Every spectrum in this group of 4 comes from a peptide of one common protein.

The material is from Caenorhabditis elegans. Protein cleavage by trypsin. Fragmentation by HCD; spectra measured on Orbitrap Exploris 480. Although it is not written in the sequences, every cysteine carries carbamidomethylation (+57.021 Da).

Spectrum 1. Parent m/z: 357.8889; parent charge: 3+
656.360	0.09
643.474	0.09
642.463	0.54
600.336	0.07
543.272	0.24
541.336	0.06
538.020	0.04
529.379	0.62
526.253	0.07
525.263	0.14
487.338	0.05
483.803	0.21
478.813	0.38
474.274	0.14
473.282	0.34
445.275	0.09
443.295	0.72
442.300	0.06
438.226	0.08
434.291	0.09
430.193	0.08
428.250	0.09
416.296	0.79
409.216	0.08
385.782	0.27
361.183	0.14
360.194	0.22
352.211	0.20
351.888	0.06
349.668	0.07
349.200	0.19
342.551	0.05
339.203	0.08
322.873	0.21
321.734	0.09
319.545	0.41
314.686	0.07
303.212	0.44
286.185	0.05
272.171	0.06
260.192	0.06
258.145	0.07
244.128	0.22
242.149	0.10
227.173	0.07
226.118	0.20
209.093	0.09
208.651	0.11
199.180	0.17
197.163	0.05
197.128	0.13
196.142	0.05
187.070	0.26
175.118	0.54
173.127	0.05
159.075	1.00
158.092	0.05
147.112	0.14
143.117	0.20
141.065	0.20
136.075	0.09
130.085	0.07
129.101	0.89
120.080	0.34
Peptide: DADKLIIKR
How sure: 0.99
Ions assigned:
mz,ion
159.075,a2
416.296,y3
443.295,y7^2+
529.379,y4
642.463,y5
175.118,y1
303.212,y2
319.545,y8^3+
478.813,y8^2+
385.782,y6^2+
187.070,b2
543.272,b5
244.128,int DK
352.211,precursor-NH3^3+
199.180,int LI-CO
525.263,b5-H2O
208.651,y3^2+
434.291,y7-H2O^2+
321.734,y5^2+
656.360,b6
428.250,int ADKL
430.193,b4
227.173,int LI
526.253,b5-NH3
158.092,y1-NH3
286.185,y2-NH3

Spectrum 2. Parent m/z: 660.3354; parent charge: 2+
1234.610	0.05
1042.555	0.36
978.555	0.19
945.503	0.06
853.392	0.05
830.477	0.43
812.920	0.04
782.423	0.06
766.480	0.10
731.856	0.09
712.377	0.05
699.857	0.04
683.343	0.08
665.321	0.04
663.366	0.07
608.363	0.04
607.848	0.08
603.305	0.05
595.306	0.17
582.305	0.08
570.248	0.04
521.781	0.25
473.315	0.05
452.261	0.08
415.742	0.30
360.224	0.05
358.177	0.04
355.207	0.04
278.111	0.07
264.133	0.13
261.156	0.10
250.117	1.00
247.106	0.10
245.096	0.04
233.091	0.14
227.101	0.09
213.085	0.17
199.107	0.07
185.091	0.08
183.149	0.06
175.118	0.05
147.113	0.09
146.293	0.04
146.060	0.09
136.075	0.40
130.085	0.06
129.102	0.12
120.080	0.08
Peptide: NYPDPM[Oxidation]LIVNK
How sure: 0.99
Ions assigned:
mz,ion
250.117,a2
830.477,y7
136.075,imm Y
1042.555,y9
415.742,y7^2+
521.781,y9^2+
978.555,y9-CH4SO
213.085,int PD
129.102,y1-H2O
261.156,y2
766.480,y7-CH4SO
147.113,y1
683.343,int PDPM[Oxidation]LI
185.091,int PD-CO
278.111,b2
945.503,y8
130.085,y1-NH3
360.224,y3
603.305,y10^2+
473.315,y4
358.177,int PM[Oxidation]L
245.096,int PM[Oxidation]

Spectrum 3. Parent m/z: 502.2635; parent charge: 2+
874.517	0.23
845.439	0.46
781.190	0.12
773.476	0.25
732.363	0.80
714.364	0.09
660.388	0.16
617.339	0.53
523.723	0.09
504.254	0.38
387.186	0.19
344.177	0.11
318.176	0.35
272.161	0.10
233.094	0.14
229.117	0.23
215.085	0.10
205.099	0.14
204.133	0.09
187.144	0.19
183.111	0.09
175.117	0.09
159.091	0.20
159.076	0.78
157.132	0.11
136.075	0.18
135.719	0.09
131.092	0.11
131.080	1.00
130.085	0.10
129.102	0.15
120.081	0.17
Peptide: SALDLWNGK
How sure: 0.99
Ions assigned:
mz,ion
131.080,a2
732.363,y6
159.076,b2
617.339,y5
504.254,y4
318.176,y3
229.117,int LD
159.091,imm W
387.186,b4
129.102,y1-H2O
272.161,b3
130.085,y1-NH3
204.133,y2

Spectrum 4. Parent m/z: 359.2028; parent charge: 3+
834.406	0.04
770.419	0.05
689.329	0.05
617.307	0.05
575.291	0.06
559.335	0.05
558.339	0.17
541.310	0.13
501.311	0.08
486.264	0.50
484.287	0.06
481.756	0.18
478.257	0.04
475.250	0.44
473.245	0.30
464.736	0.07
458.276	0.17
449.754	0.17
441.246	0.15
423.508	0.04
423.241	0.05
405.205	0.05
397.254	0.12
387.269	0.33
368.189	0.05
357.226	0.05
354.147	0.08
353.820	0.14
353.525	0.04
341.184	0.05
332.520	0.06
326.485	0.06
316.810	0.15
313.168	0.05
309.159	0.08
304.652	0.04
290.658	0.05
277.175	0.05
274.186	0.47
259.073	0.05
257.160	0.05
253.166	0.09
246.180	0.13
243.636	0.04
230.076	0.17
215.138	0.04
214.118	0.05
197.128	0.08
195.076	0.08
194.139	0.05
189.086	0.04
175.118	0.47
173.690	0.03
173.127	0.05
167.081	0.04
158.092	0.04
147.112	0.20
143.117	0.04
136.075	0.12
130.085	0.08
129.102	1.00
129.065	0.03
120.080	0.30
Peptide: LKEM[Oxidation]GNLVR
How sure: 0.99
Ions assigned:
mz,ion
175.118,y1
274.186,y2
387.269,y3
473.245,y8-NH3^2+
481.756,y8^2+
449.754,y8-CH4SO^2+
558.339,y5
541.310,y5-NH3
501.311,y4
575.291,b5
484.287,y4-NH3
257.160,y2-NH3
689.329,b6
194.139,y3^2+
158.092,y1-NH3
834.406,y7
353.525,precursor-NH3^3+

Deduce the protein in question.
Isoleucine--tRNA ligase, cytoplasmic (iars-1, Q21926).

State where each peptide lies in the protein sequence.
DADKLIIKR (373-381), LKEMGNLVR (382-390), NYPDPMLIVNK (608-618), SALDLWNGK (1104-1112).

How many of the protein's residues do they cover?
They cover 38 of 1141 residues (3%).